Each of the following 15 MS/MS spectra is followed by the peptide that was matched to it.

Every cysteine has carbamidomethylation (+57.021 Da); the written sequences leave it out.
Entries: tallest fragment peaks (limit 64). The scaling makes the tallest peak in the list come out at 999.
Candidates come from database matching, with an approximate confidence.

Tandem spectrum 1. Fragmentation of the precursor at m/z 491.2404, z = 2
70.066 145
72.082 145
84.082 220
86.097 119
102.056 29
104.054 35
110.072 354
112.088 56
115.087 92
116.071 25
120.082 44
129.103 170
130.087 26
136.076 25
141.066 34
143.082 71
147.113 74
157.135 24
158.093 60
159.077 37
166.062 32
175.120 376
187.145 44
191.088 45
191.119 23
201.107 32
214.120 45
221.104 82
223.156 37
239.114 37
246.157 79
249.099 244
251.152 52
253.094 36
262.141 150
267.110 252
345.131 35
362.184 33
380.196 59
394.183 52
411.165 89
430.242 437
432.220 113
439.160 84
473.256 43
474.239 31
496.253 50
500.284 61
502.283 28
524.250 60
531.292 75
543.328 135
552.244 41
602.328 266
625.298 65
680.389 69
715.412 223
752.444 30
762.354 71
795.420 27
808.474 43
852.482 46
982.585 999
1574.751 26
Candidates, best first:
- GEDHLPTGR - 99%
Mods: none
Molecular formula: C40H64N14O15
Share of listed intensity explained: 32%
Bonds covered: 5 of 8
Species: Streptomyces rimosus
Neutral mass: 980.466 Da
Explained peaks: 175.120 is y1, 430.242 is y4, 543.328 is y5, 680.389 is y6, 795.420 is y7, 439.160 is b4, 552.244 is b5, 158.093 is y1-NH3, 159.077 is a2, 411.165 is a4, 524.250 is a5, 70.066 is Imm-P, 86.097 is Imm-L/I, 102.056 is Imm-E, 110.072 is Imm-H, 112.088 is Imm-R-NH3

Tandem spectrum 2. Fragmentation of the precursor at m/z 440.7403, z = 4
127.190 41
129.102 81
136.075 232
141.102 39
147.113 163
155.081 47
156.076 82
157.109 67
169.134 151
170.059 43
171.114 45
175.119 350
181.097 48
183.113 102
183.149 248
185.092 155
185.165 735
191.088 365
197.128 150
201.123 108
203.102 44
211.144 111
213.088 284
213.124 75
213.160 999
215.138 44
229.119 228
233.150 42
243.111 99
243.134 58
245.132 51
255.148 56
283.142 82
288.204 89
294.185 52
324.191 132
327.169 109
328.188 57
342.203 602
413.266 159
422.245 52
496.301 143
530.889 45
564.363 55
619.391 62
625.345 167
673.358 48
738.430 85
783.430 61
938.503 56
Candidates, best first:
- PARPAVTEAELEAHLR - 90%
Mods: none
Molecular formula: C76H126N24O24
Share of listed intensity explained: 14%
Bonds covered: 7 of 15
Species: Streptomyces rimosus
Neutral mass: 1758.932 Da
Explained peaks: 175.119 is y1, 288.204 is y2, 496.301 is y4, 625.345 is y5, 738.430 is y6, 938.503 is y8, 422.245 is b4, 157.109 is y1-H2O, 141.102 is a2

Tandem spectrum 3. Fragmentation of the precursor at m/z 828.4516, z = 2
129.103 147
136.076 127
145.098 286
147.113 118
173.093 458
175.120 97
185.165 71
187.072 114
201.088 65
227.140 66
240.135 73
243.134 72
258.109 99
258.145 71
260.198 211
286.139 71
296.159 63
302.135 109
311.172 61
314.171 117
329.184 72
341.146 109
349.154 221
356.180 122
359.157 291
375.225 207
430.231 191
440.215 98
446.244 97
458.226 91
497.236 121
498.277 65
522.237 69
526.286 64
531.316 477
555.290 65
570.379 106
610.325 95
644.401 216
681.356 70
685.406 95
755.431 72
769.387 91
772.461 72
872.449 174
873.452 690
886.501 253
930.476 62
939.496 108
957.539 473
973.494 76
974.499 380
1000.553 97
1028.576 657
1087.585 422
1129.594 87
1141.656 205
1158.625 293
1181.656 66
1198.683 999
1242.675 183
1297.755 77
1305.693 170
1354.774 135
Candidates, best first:
- TAEGVGLAANQIGVDLK - 99%
Mods: none
Molecular formula: C71H122N20O25
Share of listed intensity explained: 59%
Bonds covered: 14 of 16
Species: Streptomyces rimosus
Neutral mass: 1654.889 Da
Explained peaks: 147.113 is y1, 260.198 is y2, 375.225 is y3, 531.316 is y5, 644.401 is y6, 772.461 is y7, 886.501 is y8, 957.539 is y9, 1028.576 is y10, 1141.656 is y11, 1198.683 is y12, 1297.755 is y13, 1354.774 is y14, 173.093 is b2, 302.135 is b3, 359.157 is b4, 458.226 is b5, 129.103 is y1-H2O, 755.431 is y7-NH3, 1181.656 is y12-NH3, 341.146 is b4-H2O, 440.215 is b5-H2O, 497.236 is b6-H2O, 610.325 is b7-H2O, 681.356 is b8-H2O, 145.098 is a2, 430.231 is a5, 187.072 is int(EG), 201.088 is int(AE), 258.109 is int(AEG), 286.139 is int(EGV)

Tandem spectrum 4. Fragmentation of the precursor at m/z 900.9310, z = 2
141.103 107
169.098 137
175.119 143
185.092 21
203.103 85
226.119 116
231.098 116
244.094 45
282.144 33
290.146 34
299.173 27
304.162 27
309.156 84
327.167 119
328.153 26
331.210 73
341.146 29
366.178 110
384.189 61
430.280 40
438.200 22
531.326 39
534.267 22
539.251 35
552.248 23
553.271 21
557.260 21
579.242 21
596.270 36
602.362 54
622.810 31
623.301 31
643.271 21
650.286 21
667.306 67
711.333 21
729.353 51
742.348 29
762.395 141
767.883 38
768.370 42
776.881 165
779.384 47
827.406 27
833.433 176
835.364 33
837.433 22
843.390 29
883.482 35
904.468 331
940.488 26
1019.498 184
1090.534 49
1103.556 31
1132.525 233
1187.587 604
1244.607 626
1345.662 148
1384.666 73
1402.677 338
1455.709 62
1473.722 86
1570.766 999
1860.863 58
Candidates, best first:
- TEPAGTGPADAACATVGVR - 99%
Mods: only the fixed ones
Molecular formula: C73H121N23O28S
Share of listed intensity explained: 80%
Bonds covered: 16 of 18
Species: Streptomyces rimosus
Neutral mass: 1799.847 Da
Explained peaks: 175.119 is y1, 331.210 is y3, 430.280 is y4, 531.326 is y5, 602.362 is y6, 762.395 is y7, 833.433 is y8, 904.468 is y9, 1019.498 is y10, 1090.534 is y11, 1187.587 is y12, 1244.607 is y13, 622.810 is y13++, 1345.662 is y14, 1402.677 is y15, 1473.722 is y16, 1570.766 is y17, 231.098 is b2, 328.153 is b3, 557.260 is b6, 711.333 is b8, 1384.666 is y15-H2O, 1455.709 is y16-H2O, 776.881 is y17-H2O++, 438.200 is b5-H2O, 539.251 is b6-H2O, 596.270 is b7-H2O, 203.103 is a2, 141.103 is int(PA-CO), 169.098 is int(PA), 226.119 is int(PAG), 327.167 is int(PAGT), 341.146 is int(GPAD), 384.189 is int(PAGTG)

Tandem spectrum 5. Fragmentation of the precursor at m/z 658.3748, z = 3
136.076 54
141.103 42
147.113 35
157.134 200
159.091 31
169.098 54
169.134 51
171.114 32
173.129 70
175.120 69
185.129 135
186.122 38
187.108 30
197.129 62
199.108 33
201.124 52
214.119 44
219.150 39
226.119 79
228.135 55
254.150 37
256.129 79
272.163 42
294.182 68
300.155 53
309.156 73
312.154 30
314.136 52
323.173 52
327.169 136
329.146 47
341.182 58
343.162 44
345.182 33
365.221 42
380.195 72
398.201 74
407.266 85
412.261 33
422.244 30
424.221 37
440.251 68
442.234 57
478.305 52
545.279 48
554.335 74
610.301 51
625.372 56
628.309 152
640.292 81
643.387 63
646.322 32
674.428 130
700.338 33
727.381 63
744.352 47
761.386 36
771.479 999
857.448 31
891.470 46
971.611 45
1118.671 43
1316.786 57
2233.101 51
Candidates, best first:
- ALSSVPAGTAFTVPPVLFAK - 90%
Mods: none
Molecular formula: C94H149N21O25
Share of listed intensity explained: 58%
Bonds covered: 9 of 19
Species: Streptomyces rimosus
Neutral mass: 1972.103 Da
Explained peaks: 147.113 is y1, 365.221 is y3, 478.305 is y4, 674.428 is y6, 771.479 is y7, 971.611 is y9, 1118.671 is y10, 185.129 is b2, 272.163 is b3, 201.124 is y2-NH3, 254.150 is b3-H2O, 341.182 is b4-H2O, 440.251 is b5-H2O, 157.134 is a2, 141.103 is int(PA-CO), 169.098 is int(PA), 169.134 is int(VP-CO), 187.108 is int(SV), 197.129 is int(VP), 226.119 is int(PAG), 294.182 is int(VPP), 327.169 is int(PAGT), 407.266 is int(PPVL), 545.279 is int(PAGTAF), 554.335 is int(PPVLF), 625.372 is int(PPVLFA)

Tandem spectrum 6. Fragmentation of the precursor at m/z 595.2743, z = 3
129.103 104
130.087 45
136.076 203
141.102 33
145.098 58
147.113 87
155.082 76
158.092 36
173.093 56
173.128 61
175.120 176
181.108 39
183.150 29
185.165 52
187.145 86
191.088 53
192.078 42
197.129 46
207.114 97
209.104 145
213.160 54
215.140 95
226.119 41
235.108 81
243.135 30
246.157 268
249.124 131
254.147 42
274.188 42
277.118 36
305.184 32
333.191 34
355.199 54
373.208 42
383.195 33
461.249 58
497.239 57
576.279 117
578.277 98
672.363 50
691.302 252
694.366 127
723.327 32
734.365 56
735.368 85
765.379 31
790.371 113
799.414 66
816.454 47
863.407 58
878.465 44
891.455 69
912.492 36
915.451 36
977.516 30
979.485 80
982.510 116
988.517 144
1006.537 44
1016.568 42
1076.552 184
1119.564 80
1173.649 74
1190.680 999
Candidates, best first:
- YAASGEINSTVDDQTGR - 90%
Mods: none
Molecular formula: C72H114N22O31
Share of listed intensity explained: 20%
Bonds covered: 7 of 16
Species: Streptomyces rimosus
Neutral mass: 1782.801 Da
Explained peaks: 175.120 is y1, 333.191 is y3, 461.249 is y4, 576.279 is y5, 691.302 is y6, 790.371 is y7, 235.108 is b2, 158.092 is y1-NH3, 207.114 is a2, 136.076 is Imm-Y

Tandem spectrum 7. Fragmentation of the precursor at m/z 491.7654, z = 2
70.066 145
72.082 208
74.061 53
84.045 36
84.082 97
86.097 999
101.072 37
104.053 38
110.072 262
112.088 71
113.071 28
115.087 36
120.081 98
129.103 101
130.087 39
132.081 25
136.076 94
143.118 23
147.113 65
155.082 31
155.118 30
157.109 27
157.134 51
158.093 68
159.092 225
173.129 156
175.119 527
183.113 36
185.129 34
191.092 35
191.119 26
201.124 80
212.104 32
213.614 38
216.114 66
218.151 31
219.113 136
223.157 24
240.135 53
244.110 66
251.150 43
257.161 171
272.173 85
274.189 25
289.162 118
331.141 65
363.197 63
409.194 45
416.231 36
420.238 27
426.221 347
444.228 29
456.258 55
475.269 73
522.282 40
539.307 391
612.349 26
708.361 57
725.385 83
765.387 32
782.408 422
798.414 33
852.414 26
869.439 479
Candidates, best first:
- LSGWLHNR - 99%
Mods: none
Molecular formula: C44H67N15O11
Share of listed intensity explained: 71%
Bonds covered: 7 of 7
Species: Streptomyces rimosus
Neutral mass: 981.516 Da
Explained peaks: 175.119 is y1, 289.162 is y2, 426.221 is y3, 539.307 is y4, 725.385 is y5, 363.197 is y5++, 782.408 is y6, 869.439 is y7, 201.124 is b2, 444.228 is b4, 157.109 is y1-H2O, 158.093 is y1-NH3, 409.194 is y3-NH3, 522.282 is y4-NH3, 708.361 is y5-NH3, 765.387 is y6-NH3, 852.414 is y7-NH3, 183.113 is b2-H2O, 240.135 is b3-H2O, 173.129 is a2, 416.231 is a4, 216.114 is int(GW-CO), 223.157 is int(LH-CO), 244.110 is int(GW), 251.150 is int(LH), 331.141 is int(SGW), 86.097 is Imm-L/I, 110.072 is Imm-H, 112.088 is Imm-R-NH3, 159.092 is Imm-W

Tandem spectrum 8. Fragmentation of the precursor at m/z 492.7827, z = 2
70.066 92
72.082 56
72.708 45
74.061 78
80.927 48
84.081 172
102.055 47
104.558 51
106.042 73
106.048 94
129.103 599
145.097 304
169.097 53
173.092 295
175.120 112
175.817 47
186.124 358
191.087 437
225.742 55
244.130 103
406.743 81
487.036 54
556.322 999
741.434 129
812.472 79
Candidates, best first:
- TAAGKPVANR - 90%
Mods: none
Molecular formula: C41H73N15O13
Share of listed intensity explained: 64%
Bonds covered: 4 of 9
Species: Streptomyces rimosus
Neutral mass: 983.551 Da
Explained peaks: 175.120 is y1, 556.322 is y5, 741.434 is y7, 812.472 is y8, 406.743 is y8++, 173.092 is b2, 244.130 is b3, 74.061 is a1, 145.097 is a2, 186.124 is int(GK), 70.066 is Imm-P, 72.082 is Imm-V, 84.081 is Imm-K-NH3

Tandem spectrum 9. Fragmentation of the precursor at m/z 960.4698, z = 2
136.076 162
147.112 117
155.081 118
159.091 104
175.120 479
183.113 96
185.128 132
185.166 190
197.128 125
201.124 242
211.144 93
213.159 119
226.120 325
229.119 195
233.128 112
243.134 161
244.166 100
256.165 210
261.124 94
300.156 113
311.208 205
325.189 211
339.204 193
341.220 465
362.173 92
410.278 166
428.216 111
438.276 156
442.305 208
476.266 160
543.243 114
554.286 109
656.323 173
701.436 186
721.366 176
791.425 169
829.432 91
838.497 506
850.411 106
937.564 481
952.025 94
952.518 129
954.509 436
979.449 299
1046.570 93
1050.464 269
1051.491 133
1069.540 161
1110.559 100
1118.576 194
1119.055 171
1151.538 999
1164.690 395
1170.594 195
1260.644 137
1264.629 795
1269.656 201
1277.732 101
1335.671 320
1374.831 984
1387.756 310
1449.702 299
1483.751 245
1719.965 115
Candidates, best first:
- IDIENALTAEEAEQAFR - 99%
Mods: none
Molecular formula: C82H130N22O31
Share of listed intensity explained: 29%
Bonds covered: 9 of 16
Species: Streptomyces rimosus
Neutral mass: 1918.925 Da
Explained peaks: 175.120 is y1, 721.366 is y6, 850.411 is y7, 979.449 is y8, 1151.538 is y10, 1264.629 is y11, 1335.671 is y12, 1449.702 is y13, 229.119 is b2, 656.323 is b6, 201.124 is a2, 428.216 is int(IENA)

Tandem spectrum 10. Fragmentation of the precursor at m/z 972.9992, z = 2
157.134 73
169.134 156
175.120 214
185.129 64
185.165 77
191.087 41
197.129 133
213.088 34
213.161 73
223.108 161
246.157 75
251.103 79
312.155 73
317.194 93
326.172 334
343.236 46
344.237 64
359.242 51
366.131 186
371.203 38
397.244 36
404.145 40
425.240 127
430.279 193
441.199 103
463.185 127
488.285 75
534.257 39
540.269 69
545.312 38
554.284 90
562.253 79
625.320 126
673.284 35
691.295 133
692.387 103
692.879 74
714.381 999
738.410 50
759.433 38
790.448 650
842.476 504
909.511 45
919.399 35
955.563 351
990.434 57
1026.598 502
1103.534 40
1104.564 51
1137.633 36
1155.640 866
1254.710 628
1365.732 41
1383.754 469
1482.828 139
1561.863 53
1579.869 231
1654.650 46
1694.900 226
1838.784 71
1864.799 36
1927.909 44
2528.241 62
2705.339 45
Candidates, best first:
- SYDPVEVEALKPEEIAR - 99%
Mods: none
Molecular formula: C86H137N21O30
Share of listed intensity explained: 85%
Bonds covered: 14 of 16
Species: Streptomyces rimosus
Neutral mass: 1943.984 Da
Explained peaks: 175.120 is y1, 246.157 is y2, 359.242 is y3, 488.285 is y4, 714.381 is y6, 842.476 is y7, 955.563 is y8, 1026.598 is y9, 1155.640 is y10, 1254.710 is y11, 1383.754 is y12, 1482.828 is y13, 1579.869 is y14, 790.448 is y14++, 1694.900 is y15, 251.103 is b2, 366.131 is b3, 463.185 is b4, 562.253 is b5, 691.295 is b6, 919.399 is b8, 1103.534 is b10, 1137.633 is y10-H2O, 1365.732 is y12-H2O, 1561.863 is y14-H2O, 673.284 is b6-H2O, 223.108 is a2, 534.257 is a5, 157.134 is int(AL-CO), 169.134 is int(PV-CO), 185.129 is int(AL), 197.129 is int(PV), 213.088 is int(DP), 312.155 is int(DPV), 326.172 is int(PVE), 425.240 is int(PVEV), 441.199 is int(DPVE), 540.269 is int(PEEIA), 554.284 is int(PVEVE), 625.320 is int(PVEVEA)

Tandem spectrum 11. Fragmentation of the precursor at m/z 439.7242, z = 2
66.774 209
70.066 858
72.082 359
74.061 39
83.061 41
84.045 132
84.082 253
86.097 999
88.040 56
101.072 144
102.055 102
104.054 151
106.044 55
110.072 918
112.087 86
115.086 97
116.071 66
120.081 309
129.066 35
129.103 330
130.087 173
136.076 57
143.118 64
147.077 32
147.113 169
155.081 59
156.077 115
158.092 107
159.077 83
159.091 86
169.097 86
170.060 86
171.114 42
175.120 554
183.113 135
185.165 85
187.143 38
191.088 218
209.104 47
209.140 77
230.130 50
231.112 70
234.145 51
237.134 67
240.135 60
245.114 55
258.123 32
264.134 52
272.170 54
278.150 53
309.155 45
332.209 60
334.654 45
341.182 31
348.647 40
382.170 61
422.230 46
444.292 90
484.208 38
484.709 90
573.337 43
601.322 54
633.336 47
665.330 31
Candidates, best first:
- SSMEIGVR - 90%
Mods: none
Molecular formula: C35H63N11O13S
Share of listed intensity explained: 30%
Bonds covered: 3 of 7
Species: Streptomyces rimosus
Neutral mass: 877.434 Da
Explained peaks: 175.120 is y1, 444.292 is y4, 573.337 is y5, 158.092 is y1-NH3, 147.077 is a2, 72.082 is Imm-V, 84.045 is Imm-E-H2O, 86.097 is Imm-L/I, 102.055 is Imm-E, 104.054 is Imm-M, 112.087 is Imm-R-NH3

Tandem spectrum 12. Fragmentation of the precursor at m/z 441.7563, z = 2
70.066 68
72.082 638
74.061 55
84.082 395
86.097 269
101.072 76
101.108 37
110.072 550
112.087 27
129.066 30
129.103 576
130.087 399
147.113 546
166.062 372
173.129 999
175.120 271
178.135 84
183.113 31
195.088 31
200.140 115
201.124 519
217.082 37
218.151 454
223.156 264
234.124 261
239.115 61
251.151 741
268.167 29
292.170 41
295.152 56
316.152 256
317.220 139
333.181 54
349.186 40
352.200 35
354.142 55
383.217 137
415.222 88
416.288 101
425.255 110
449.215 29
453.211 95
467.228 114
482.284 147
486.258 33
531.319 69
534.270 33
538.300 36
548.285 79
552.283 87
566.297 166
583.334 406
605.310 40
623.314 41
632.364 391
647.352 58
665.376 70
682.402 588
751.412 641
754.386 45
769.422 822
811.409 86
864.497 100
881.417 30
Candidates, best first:
- LHTDVVAK - 99%
Mods: none
Molecular formula: C39H67N11O12
Share of listed intensity explained: 67%
Bonds covered: 7 of 7
Species: Streptomyces rimosus
Neutral mass: 881.498 Da
Explained peaks: 147.113 is y1, 218.151 is y2, 317.220 is y3, 416.288 is y4, 531.319 is y5, 632.364 is y6, 769.422 is y7, 251.151 is b2, 352.200 is b3, 467.228 is b4, 566.297 is b5, 129.103 is y1-H2O, 130.087 is y1-NH3, 200.140 is y2-H2O, 201.124 is y2-NH3, 751.412 is y7-H2O, 449.215 is b4-H2O, 548.285 is b5-H2O, 647.352 is b6-H2O, 223.156 is a2, 538.300 is a5, 217.082 is int(TD), 239.115 is int(HT), 316.152 is int(TDV), 354.142 is int(HTD), 415.222 is int(TDVV), 453.211 is int(HTDV), 72.082 is Imm-V, 74.061 is Imm-T, 84.082 is Imm-K-NH3, 86.097 is Imm-L/I, 101.108 is Imm-K, 110.072 is Imm-H

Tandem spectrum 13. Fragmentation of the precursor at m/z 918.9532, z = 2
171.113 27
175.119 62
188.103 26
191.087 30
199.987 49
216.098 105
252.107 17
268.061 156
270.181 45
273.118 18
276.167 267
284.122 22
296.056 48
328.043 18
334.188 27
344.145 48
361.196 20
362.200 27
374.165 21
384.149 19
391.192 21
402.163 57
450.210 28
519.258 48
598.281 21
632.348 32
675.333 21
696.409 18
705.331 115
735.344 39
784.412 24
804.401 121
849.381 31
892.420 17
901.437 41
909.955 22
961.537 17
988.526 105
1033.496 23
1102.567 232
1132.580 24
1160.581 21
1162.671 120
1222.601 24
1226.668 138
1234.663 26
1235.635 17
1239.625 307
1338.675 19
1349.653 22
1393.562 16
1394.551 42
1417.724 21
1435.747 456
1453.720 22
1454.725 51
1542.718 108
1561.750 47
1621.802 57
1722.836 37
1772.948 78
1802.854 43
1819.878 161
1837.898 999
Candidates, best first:
- NTGEPVHNAIVWQDTR - 99%
Mods: none
Molecular formula: C79H121N25O26
Share of listed intensity explained: 49%
Bonds covered: 14 of 15
Species: Streptomyces rimosus
Neutral mass: 1835.892 Da
Explained peaks: 175.119 is y1, 276.167 is y2, 391.192 is y3, 519.258 is y4, 705.331 is y5, 804.401 is y6, 988.526 is y8, 1102.567 is y9, 1239.625 is y10, 1338.675 is y11, 1435.747 is y12, 1621.802 is y14, 1722.836 is y15, 216.098 is b2, 273.118 is b3, 402.163 is b4, 598.281 is b6, 735.344 is b7, 849.381 is b8, 1033.496 is b10, 1132.580 is b11, 1561.750 is b14, 374.165 is y3-NH3, 1222.601 is y10-NH3, 1417.724 is y12-H2O, 384.149 is b4-H2O, 188.103 is a2, 909.955 is prec-H2O++, 252.107 is int(HN), 334.188 is int(PVH), 632.348 is int(PVHNAI)

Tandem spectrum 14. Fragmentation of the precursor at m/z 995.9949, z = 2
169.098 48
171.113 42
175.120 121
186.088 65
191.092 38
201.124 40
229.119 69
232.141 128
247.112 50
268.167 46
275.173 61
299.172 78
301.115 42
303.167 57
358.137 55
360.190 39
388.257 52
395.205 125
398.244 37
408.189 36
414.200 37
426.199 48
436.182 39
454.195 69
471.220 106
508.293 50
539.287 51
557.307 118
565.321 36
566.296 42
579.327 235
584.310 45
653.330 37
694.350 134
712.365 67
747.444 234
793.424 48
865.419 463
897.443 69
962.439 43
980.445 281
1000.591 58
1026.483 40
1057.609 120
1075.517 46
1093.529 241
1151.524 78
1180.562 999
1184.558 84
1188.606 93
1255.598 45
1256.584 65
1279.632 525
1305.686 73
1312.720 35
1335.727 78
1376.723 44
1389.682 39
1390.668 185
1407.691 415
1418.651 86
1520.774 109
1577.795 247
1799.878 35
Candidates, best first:
- LDGQGLQVSLDGNDALYGR - 99%
Mods: none
Molecular formula: C84H135N25O31
Share of listed intensity explained: 72%
Bonds covered: 15 of 18
Species: Streptomyces rimosus
Neutral mass: 1989.975 Da
Explained peaks: 175.120 is y1, 232.141 is y2, 395.205 is y3, 508.293 is y4, 579.327 is y5, 694.350 is y6, 865.419 is y8, 980.445 is y9, 1093.529 is y10, 1180.562 is y11, 1279.632 is y12, 1407.691 is y13, 1520.774 is y14, 1577.795 is y15, 229.119 is b2, 414.200 is b4, 471.220 is b5, 584.310 is b6, 712.365 is b7, 962.439 is y9-H2O, 1075.517 is y10-H2O, 1389.682 is y13-H2O, 1390.668 is y13-NH3, 454.195 is b5-NH3, 566.296 is b6-H2O, 793.424 is b8-H2O, 201.124 is a2, 171.113 is int(GL), 186.088 is int(GQ), 299.172 is int(QGL), 301.115 is int(DGQ), 358.137 is int(DGQG)

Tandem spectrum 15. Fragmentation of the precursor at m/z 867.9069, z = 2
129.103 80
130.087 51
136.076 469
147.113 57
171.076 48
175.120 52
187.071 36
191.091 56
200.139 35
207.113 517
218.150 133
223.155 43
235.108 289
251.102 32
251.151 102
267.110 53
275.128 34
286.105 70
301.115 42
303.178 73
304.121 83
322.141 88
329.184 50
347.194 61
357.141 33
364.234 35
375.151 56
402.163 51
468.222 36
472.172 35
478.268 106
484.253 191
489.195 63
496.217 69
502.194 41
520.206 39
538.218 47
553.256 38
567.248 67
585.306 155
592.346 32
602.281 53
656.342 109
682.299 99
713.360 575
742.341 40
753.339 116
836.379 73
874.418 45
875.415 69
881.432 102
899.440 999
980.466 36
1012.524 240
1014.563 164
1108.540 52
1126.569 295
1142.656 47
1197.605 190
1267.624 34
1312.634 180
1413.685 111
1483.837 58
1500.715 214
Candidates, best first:
- AYSTDANIWGATHEAK - 99%
Mods: none
Molecular formula: C76H111N21O26
Share of listed intensity explained: 75%
Bonds covered: 14 of 15
Species: Streptomyces rimosus
Neutral mass: 1733.799 Da
Explained peaks: 147.113 is y1, 218.150 is y2, 347.194 is y3, 484.253 is y4, 585.306 is y5, 656.342 is y6, 713.360 is y7, 899.440 is y8, 1012.524 is y9, 1126.569 is y10, 1197.605 is y11, 1312.634 is y12, 1413.685 is y13, 1500.715 is y14, 235.108 is b2, 322.141 is b3, 538.218 is b5, 836.379 is b8, 129.103 is y1-H2O, 130.087 is y1-NH3, 200.139 is y2-H2O, 329.184 is y3-H2O, 881.432 is y8-H2O, 742.341 is y14-NH3++, 520.206 is b5-H2O, 207.113 is a2, 187.071 is int(DA), 251.102 is int(YS), 267.110 is int(HE), 301.115 is int(DAN), 375.151 is int(STDA), 402.163 is int(TDAN), 136.076 is Imm-Y

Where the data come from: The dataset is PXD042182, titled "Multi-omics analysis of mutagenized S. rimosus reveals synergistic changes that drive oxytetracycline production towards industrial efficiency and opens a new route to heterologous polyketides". Species: Streptomyces rimosus subsp. rimosus. The protease here was trypsin. For these measurements the instrument was Q Exactive HF. These are deconvoluted peaks, so an ion of higher charge, the precursor included, can appear at its 1+ m/z.